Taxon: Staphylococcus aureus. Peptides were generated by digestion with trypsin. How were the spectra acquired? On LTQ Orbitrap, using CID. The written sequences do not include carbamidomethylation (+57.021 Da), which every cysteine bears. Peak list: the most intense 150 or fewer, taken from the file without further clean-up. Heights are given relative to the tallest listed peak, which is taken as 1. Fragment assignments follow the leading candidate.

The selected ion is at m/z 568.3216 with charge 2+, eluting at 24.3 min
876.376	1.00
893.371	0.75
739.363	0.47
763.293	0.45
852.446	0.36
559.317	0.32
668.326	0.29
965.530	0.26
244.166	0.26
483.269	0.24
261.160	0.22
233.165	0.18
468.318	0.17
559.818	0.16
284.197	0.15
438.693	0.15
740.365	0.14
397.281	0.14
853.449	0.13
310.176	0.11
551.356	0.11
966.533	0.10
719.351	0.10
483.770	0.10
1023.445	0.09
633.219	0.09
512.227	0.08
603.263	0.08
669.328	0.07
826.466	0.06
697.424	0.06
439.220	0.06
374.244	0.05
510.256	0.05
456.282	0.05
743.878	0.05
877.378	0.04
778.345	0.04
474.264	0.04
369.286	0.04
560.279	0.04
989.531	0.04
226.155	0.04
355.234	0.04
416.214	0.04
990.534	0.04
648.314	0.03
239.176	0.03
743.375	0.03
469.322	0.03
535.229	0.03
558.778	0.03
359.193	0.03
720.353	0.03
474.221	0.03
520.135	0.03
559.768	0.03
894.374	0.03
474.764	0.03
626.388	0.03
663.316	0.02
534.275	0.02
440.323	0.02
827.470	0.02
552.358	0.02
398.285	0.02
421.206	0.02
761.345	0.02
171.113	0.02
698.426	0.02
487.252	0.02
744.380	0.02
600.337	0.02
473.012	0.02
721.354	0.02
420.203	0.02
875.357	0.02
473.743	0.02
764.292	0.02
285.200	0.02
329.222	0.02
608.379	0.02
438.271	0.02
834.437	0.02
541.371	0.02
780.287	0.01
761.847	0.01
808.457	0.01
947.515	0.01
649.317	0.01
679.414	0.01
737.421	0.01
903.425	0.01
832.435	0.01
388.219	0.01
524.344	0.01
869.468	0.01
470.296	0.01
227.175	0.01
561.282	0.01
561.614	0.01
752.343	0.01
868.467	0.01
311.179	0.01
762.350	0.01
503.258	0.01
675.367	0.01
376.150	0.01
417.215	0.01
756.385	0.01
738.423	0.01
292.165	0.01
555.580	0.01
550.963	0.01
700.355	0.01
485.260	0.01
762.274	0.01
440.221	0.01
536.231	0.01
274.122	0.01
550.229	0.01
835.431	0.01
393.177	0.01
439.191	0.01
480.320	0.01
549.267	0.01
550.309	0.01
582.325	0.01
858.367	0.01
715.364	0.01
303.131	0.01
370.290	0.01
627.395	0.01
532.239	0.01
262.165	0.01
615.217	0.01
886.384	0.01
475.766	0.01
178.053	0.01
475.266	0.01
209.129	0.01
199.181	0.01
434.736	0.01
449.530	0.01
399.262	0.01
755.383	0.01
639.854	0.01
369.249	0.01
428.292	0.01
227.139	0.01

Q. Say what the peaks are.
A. 310.176 y2 +YK, 439.220 y3 +E, 510.256 y4 +A, 668.326 y6 +TG, 739.363 y7 +A, 852.446 y8 +I, 965.530 y9 +I, 483.269 y9(2+), 171.113 b2 +AV, 284.197 b3 +I, 397.281 b4 +I, 468.318 b5 +A, 626.388 b7 +TG, 697.424 b8 +A, 826.466 b9 +E, 989.531 b10 +Y, 292.165 y2-H2O, 421.206 y3-H2O, 549.267 y5-H2O, 834.437 y8-H2O, 947.515 y9-H2O, 474.264 y9-H2O(2+), 551.356 b6-H2O, 608.379 b7-H2O, 679.414 b8-H2O, 808.457 b9-H2O, 369.286 a4, 440.323 a5, 559.317 prec-H2O(2+), 199.181 int II-CO, 227.175 int II, 399.262 int IIAT, 285.200 b3 13C, 311.179 y2 13C, 370.290 a4 13C, 398.285 b4 13C, 440.221 y3 13C, 469.322 b5 13C, 474.764 y9-H2O(2+) 13C, 475.266 y9-H2O(2+) 13C2, 475.766 y9-H2O(2+) 13C3, 483.770 y9(2+) 13C, 552.358 b6-H2O 13C, 559.818 prec-H2O(2+) 13C, 627.395 b7 13C, 669.328 y6 13C, 698.426 b8 13C, 740.365 y7 13C, 827.470 b9 13C, 853.449 y8 13C, 966.533 y9 13C, 990.534 b10 13C

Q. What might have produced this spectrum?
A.
#1 AVIIATGAEYK (99%)